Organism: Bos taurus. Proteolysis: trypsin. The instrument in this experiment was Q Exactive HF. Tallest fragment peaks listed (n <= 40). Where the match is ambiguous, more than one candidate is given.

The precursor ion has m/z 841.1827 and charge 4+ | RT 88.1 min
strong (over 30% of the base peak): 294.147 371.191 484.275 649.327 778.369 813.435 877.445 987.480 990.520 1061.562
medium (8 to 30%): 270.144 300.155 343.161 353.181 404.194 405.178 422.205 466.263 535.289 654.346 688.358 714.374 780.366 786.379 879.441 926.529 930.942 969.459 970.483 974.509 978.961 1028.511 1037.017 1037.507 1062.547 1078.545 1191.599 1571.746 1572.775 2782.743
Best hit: TLSSISTSTDAASVVHSTDLVVEAIVENLQM(+15.99)K [0.90]
Modifications: oxidation on M31
Formula: C142H241N37O54S
Calculated mass: 3360.6970 Da
Precursor mass error: +1.4 ppm
Backbone bonds with an ion: 11 of 31
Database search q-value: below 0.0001
Measured neutral mass: 3360.702 Da
Order taken from the database: T1-D19, V22-E23, M31-K32
Ion assignments:
877.445  y7
778.369  y6
990.520  y8
649.327  y5
371.191  b4-H2O
1061.562  y9
294.147  y2
484.275  b5-H2O
987.480  b20 2+
930.942  b19 2+
714.374  y6-CH4SO
300.155  internal-VEA
422.205  y3
405.178  y3-NH3
404.194  y3-H2O
1037.017  b21 2+
926.529  y8-CH4SO
535.289  y4
343.161  internal-VEN